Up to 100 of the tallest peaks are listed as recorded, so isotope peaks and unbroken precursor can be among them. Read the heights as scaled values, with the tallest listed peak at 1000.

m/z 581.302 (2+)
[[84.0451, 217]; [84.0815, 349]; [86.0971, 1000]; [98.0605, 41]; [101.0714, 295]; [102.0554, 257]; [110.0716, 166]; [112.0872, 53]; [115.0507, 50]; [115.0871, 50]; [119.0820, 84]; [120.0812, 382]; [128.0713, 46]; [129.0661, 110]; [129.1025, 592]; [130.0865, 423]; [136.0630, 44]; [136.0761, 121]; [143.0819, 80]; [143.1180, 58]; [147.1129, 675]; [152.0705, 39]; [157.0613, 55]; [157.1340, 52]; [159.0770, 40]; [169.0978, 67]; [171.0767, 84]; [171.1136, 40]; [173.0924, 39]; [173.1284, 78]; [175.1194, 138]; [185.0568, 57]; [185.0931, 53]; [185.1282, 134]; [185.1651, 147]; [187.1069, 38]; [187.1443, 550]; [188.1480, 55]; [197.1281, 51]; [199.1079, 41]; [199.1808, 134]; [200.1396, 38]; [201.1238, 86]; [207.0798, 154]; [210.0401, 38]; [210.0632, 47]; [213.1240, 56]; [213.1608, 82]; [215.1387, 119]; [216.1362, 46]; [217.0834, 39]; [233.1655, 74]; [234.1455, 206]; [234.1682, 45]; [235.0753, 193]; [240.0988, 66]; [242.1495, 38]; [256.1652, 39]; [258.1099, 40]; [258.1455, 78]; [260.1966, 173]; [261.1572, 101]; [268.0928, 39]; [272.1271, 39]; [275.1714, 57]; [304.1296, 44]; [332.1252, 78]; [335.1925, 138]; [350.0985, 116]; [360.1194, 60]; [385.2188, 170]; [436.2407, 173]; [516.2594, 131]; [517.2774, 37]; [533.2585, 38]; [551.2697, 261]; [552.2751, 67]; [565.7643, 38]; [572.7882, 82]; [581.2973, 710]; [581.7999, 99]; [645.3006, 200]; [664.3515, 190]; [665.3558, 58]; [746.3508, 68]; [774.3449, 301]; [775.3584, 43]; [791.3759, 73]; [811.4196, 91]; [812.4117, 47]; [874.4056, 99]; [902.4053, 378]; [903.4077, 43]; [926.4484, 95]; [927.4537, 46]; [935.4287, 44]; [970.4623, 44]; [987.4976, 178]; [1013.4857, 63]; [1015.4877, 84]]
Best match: RLDMEEQLK 99%
Modifications: none; Chemical formula: C48H84N14O17S; Monoisotopic mass: 1160.5860 Da; Organism: Caenorhabditis elegans; Observed mass: 1160.589 Da
Annotated peaks: 147.1129 = y1 +K, 260.1966 = y2 +L, 385.2188 = b3 +RLD, 516.2594 = b4 +M, 645.3006 = b5 +E, 774.3449 = b6 +E, 902.4053 = b7 +Q, 1015.4877 = b8 +L, 129.1025 = y1-H2O, 130.0865 = y1-NH3, 746.3508 = a6, 874.4056 = a7, 987.4976 = a8, 572.7882 = prec-NH3²⁺, 581.2973 = prec²⁺, 84.0451 = imm(E-H2O), 84.0815 = imm(K-NH3), 86.0971 = imm(L/I), 101.0714 = imm(Q), 102.0554 = imm(E), 112.0872 = imm(R-NH3), 581.7999 = prec²⁺ M+1, 903.4077 = b7 M+1

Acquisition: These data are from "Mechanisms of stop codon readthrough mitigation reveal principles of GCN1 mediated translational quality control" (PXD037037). The study's record names Caenorhabditis elegans and Homo sapiens. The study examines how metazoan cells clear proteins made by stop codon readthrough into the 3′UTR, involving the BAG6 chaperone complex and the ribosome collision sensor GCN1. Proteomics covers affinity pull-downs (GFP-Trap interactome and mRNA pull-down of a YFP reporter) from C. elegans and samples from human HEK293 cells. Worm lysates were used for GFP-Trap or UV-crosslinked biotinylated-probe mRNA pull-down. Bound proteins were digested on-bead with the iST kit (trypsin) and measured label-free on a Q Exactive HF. For digestion, trypsin was used. The instrument was Q Exactive HF, and the fragmentation method was HCD.